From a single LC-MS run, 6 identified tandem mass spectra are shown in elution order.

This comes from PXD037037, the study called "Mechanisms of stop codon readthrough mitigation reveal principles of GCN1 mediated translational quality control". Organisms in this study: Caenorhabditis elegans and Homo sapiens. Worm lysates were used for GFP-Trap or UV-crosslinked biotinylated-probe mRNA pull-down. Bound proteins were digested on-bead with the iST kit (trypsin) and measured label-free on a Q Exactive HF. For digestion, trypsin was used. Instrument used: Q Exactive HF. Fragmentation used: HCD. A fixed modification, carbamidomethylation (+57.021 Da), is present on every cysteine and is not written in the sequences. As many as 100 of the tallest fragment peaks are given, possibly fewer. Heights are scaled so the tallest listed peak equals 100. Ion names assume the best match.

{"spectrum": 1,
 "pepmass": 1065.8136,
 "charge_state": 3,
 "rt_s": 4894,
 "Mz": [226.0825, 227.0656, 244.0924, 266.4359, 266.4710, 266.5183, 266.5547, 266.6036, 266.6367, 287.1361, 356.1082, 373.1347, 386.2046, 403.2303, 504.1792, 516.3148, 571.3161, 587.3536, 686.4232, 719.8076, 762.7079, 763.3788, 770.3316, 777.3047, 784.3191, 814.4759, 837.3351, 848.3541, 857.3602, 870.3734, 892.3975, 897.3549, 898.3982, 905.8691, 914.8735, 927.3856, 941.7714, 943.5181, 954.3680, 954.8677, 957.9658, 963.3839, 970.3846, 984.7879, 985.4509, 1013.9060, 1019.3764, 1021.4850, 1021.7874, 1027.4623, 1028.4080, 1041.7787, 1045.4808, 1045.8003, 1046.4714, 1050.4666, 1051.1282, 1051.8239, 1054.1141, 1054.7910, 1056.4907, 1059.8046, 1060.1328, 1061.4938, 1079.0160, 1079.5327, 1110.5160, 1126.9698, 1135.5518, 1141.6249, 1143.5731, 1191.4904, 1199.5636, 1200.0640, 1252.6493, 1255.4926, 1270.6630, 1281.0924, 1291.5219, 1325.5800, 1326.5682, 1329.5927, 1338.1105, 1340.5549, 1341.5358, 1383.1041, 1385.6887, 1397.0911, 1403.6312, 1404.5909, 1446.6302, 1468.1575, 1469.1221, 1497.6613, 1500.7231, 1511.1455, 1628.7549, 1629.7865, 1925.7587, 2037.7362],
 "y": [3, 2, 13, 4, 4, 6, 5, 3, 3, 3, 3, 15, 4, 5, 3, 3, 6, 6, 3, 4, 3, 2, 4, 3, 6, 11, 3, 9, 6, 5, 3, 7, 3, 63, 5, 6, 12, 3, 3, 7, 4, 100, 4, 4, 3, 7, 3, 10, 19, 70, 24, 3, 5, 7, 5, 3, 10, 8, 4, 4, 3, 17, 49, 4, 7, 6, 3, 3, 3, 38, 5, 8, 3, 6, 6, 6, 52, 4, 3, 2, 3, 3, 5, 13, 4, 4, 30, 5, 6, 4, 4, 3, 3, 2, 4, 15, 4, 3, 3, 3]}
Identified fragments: 226.0825 b2-H2O, 227.0656 b2-NH3, 244.0924 b2, 287.1361 y2-NH3, 356.1082 b3-NH3, 373.1347 b3, 386.2046 y3-NH3, 403.2303 y3, 504.1792 b4, 516.3148 y4, 571.3161 y10^2+, 587.3536 y5, 686.4232 y6, 719.8076 b11^2+, 784.3191 b12^2+, 814.4759 y7, 848.3541 b13^2+, 897.3549 b14-NH3^2+, 905.8691 b14^2+, 941.7714 y23^3+, 943.5181 y8, 954.3680 b15-H2O^2+, 954.8677 b15-NH3^2+, 963.3839 b15^2+, 1019.3764 b16-NH3^2+, 1027.4623 y25^3+, 1059.8046 prec-H2O^3+, 1060.1328 prec-NH3^3+, 1079.0160 y18^2+, 1126.9698 b18^2+, 1141.6249 y10, 1143.5731 y19^2+, 1191.4904 b19^2+, 1199.5636 y20-NH3^2+, 1200.0640 y20-NH3^2+ M+1, 1252.6493 y11-H2O, 1255.4926 b20^2+, 1270.6630 y11, 1281.0924 y21-NH3^2+, 1338.1105 y22-NH3^2+, 1340.5549 b22^2+, 1385.6887 y12, 1397.0911 b23^2+, 1403.6312 y23-NH3^2+, 1446.6302 b24^2+, 1468.1575 y24-NH3^2+, 1500.7231 y13, 1511.1455 b25^2+, 1628.7549 y14, 1925.7587 b15, 2037.7362 b16-NH3
Sequences that fit: {"DQEMNYEESRREQDDEPTEQVAIVER": "99%"}
Mass error: +4.1 ppm
Protein: Vitellogenin-6 (vit-6, P18948)

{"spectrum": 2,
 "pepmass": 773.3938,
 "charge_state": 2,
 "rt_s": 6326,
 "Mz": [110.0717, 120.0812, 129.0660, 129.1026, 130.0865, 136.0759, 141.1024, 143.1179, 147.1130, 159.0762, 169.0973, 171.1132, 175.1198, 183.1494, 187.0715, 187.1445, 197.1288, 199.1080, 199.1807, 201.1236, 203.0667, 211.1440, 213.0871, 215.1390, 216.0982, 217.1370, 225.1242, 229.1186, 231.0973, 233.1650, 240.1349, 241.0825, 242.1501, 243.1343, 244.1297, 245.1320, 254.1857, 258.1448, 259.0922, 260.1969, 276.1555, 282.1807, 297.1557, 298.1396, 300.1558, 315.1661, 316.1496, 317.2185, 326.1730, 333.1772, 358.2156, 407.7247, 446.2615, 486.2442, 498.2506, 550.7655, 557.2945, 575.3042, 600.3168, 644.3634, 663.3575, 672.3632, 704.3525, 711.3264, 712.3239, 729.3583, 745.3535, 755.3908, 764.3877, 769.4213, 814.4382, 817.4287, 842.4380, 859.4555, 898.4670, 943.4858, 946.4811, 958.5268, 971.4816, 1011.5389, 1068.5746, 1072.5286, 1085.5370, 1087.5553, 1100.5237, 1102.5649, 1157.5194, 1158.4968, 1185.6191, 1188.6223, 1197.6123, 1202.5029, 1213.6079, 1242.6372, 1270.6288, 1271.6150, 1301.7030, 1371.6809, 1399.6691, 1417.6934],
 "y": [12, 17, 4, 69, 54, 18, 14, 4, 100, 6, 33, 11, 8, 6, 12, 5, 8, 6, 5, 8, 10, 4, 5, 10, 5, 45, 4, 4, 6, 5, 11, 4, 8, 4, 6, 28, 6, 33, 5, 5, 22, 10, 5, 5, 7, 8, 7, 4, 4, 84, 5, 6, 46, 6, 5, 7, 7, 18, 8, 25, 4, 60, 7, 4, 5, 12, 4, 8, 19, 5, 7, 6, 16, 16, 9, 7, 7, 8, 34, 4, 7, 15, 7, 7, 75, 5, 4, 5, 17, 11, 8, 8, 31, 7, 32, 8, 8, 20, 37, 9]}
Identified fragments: 129.1026 y1-H2O, 130.0865 y1-NH3, 143.1179 internal LG-CO, 147.1130 y1, 159.0762 internal GE-CO, 171.1132 internal LG, 187.0715 internal GE, 201.1236 internal DL-CO, 203.0667 b2, 215.1390 internal EL-CO, 225.1242 internal EL-H2O, 229.1186 internal DL, 231.0973 internal EE-CO, 241.0825 internal EE-H2O, 242.1501 internal LQ, 243.1343 internal EL, 258.1448 y2-H2O, 259.0922 internal EE, 276.1555 y2, 298.1396 b3-H2O, 300.1558 internal ELG, 315.1661 y3-H2O, 316.1496 b3, 333.1772 y3, 446.2615 y4, 486.2442 b8^2+, 550.7655 b9^2+, 557.2945 y5-H2O, 575.3042 y5, 600.3168 b5, 663.3575 y11-H2O^2+, 672.3632 y11^2+, 704.3525 y6, 712.3239 b6-NH3, 729.3583 b6, 764.3877 prec-H2O^2+, 814.4382 a7, 817.4287 y7, 842.4380 b7, 943.4858 a8, 946.4811 y8, 971.4816 b8, 1072.5286 a9, 1100.5237 b9, 1185.6191 a10, 1213.6079 b10, 1242.6372 a11, 1270.6288 b11, 1371.6809 a12, 1399.6691 b12
Sequences that fit: {"SDLQRELEELGEK": "99%"}
Mass error: +3.1 ppm
Protein: Myosin-4 (unc-54, P02566)

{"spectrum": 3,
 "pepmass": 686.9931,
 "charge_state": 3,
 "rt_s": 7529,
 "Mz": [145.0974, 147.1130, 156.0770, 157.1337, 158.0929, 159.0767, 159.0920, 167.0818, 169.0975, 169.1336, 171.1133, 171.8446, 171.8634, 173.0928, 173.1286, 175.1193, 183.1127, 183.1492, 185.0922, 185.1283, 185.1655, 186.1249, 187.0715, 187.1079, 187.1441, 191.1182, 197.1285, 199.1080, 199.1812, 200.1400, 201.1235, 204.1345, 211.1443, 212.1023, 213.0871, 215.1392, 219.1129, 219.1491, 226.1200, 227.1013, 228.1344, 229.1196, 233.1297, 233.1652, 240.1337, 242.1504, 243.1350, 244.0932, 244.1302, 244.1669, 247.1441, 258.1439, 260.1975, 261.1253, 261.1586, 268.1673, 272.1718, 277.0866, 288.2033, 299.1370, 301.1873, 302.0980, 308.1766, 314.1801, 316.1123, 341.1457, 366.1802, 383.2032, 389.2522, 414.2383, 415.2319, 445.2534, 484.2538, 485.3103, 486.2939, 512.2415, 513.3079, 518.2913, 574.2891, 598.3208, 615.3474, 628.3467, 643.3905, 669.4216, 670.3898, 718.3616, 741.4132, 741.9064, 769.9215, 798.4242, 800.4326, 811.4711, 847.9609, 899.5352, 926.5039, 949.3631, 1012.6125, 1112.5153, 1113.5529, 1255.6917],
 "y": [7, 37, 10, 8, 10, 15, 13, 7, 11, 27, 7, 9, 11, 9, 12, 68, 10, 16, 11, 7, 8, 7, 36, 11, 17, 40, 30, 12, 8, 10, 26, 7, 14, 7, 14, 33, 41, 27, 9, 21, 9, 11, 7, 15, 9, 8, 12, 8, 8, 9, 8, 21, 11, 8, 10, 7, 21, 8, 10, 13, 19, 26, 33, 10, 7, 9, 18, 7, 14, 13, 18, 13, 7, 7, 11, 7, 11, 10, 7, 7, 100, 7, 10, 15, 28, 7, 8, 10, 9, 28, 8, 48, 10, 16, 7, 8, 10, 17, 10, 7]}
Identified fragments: 158.0929 y1-NH3, 159.0767 a2, 175.1193 y1, 186.1249 y3-H2O^2+, 187.0715 b2, 308.1766 y5^2+, 316.1123 b3, 389.2522 y3, 518.2913 y4, 598.3208 y5-NH3, 615.3474 y5, 811.4711 y7, 926.5039 y8
Sequences that fit: {"GEELM(+15.99)EDELADPVPEITR": "99%"}
Mass error: +5.4 ppm
Protein: Transitional endoplasmic reticulum ATPase homolog 2 (cdc-48.2, P54812)

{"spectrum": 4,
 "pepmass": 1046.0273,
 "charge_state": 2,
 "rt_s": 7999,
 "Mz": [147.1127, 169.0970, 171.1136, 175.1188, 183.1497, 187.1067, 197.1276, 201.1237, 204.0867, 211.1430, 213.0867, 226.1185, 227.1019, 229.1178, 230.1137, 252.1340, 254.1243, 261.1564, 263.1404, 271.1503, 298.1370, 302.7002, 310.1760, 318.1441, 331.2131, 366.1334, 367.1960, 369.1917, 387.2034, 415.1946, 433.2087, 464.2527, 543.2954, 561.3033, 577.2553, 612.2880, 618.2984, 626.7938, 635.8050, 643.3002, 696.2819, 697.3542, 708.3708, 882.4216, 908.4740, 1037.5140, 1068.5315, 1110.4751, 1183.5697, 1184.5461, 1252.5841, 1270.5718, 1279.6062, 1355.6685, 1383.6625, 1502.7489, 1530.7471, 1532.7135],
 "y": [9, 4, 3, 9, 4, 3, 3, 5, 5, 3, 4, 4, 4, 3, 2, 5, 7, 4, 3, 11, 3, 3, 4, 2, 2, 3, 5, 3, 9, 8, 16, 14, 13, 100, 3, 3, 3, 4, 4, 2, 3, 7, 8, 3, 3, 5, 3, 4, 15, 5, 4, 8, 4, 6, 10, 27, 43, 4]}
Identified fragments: 147.1127 y1, 183.1497 internal PL-CO, 201.1237 internal SL, 211.1430 internal PL, 229.1178 internal LD, 252.1340 internal PPG, 254.1243 b2-NH3, 271.1503 b2, 310.1760 y2, 318.1441 internal PGY, 367.1960 y3, 415.1946 internal PPGY, 464.2527 y4, 561.3033 y5, 626.7938 b11-H2O^2+, 635.8050 b11^2+, 697.3542 b6, 708.3708 y6, 882.4216 b16-H2O^2+, 908.4740 y8, 1037.5140 prec-NH3^2+, 1068.5315 b9, 1183.5697 b10, 1252.5841 b11-H2O, 1270.5718 b11, 1383.6625 b12, 1502.7489 a13, 1530.7471 b13
Sequences that fit: {"NRPLTDEELDSLFPPGYK": "99%"}
Mass error: +3.8 ppm
Protein: Splicing factor 3B subunit 1 domain-containing protein (sftb-1, G5EEQ8)

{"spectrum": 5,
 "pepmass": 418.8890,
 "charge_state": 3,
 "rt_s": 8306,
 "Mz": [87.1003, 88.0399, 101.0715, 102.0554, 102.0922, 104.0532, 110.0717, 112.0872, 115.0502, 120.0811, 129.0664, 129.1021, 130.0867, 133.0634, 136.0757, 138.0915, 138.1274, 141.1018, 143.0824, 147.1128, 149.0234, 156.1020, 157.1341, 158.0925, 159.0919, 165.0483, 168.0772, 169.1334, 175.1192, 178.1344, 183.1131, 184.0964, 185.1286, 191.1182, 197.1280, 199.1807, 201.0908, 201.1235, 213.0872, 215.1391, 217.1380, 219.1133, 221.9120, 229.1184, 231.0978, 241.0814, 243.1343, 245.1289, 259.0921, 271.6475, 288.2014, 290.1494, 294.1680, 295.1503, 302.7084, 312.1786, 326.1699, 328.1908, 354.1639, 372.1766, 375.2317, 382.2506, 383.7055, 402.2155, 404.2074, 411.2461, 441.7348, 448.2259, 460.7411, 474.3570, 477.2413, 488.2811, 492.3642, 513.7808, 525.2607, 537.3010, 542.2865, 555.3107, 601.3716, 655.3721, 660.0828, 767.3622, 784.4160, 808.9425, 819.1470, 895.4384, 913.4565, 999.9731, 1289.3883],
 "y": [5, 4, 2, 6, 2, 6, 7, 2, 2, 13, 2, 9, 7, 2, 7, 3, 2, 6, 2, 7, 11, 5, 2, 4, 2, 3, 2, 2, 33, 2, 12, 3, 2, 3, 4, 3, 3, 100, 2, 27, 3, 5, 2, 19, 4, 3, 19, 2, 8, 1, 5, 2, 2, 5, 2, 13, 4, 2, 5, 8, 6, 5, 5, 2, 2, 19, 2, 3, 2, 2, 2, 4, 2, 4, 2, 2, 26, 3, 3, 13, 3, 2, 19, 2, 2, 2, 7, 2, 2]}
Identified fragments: 88.0399 a1, 102.0554 E immonium, 104.0532 M immonium, 110.0717 H immonium, 112.0872 R-NH3 immonium, 158.0925 y1-NH3, 175.1192 y1, 201.1235 a2, 215.1391 internal LE-CO, 229.1184 b2, 231.0978 internal EE-CO, 241.0814 internal EE-H2O, 243.1343 internal LE, 259.0921 internal EE, 271.6475 y4^2+, 294.1680 y2-H2O, 295.1503 y2-NH3, 312.1786 y2, 328.1908 y5^2+, 354.1639 internal LEE-H2O, 372.1766 internal LEE, 383.7055 y6-H2O^2+, 411.2461 y3, 448.2259 y7-H2O^2+, 525.2607 y4-NH3, 542.2865 y4, 655.3721 y5, 784.4160 y6, 895.4384 y7-H2O, 913.4565 y7
Sequences that fit: {"DLLEEIMVHR": "99%"}
Mass error: +1.1 ppm
Protein: IBR domain-containing protein (CELE_Y58A7A.4, Q966A5)

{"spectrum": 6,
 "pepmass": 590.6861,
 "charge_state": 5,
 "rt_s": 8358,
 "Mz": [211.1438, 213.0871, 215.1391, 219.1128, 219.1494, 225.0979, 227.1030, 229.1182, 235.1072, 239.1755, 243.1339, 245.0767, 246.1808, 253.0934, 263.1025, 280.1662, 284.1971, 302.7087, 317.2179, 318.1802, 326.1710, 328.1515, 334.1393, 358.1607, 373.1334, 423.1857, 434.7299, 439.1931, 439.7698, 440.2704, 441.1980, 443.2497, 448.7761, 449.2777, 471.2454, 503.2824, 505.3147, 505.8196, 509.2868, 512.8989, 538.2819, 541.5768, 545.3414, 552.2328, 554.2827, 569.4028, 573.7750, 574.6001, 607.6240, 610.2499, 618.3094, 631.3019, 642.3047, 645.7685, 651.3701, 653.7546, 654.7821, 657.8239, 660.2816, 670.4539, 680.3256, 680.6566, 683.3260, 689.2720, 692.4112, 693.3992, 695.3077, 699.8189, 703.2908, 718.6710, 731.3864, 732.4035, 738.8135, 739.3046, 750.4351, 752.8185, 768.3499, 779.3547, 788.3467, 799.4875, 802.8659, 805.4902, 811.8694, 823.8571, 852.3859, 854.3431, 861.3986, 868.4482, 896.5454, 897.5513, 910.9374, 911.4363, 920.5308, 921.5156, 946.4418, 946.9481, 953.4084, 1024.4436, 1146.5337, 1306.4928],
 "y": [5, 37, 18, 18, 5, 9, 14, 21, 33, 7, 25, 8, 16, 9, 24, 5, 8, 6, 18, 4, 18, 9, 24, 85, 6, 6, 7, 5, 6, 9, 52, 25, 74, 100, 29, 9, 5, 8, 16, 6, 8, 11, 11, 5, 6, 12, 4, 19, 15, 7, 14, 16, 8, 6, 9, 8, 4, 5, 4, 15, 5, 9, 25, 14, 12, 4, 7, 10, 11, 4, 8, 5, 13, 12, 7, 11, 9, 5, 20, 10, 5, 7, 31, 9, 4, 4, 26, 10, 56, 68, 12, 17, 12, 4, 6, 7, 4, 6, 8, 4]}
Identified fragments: 215.1391 a2, 243.1339 b2, 246.1808 y2, 317.2179 y3, 318.1802 internal FAV, 326.1710 internal DLP, 334.1393 internal DFA, 358.1607 b3, 373.1334 internal DADA, 434.7299 y8^2+, 439.1931 internal VSHD, 441.1980 internal DLPD, 443.2497 a4, 471.2454 b4, 503.2824 y5, 541.5768 y14^3+, 573.7750 y10^2+, 574.6001 y15^3+, 607.6240 y16^3+, 618.3094 y6, 631.3019 y17^3+, 642.3047 y11^2+, 680.3256 y18^3+, 680.6566 y18^3+ M+1, 683.3260 b6, 699.8189 y12^2+, 718.6710 y19^3+, 731.3864 y7, 768.3499 y13^2+, 802.8659 y14-H2O^2+, 811.8694 y14^2+, 852.3859 y15-H2O^2+, 861.3986 y15^2+, 868.4482 y8, 910.9374 y16^2+, 911.4363 b8, 946.4418 y17^2+, 946.9481 y17^2+ M+1, 1146.5337 y10
Sequences that fit: {"LEDLPDLDFAVVSHDHYDHLDADAVK": "99%"}
Mass error: +3.8 ppm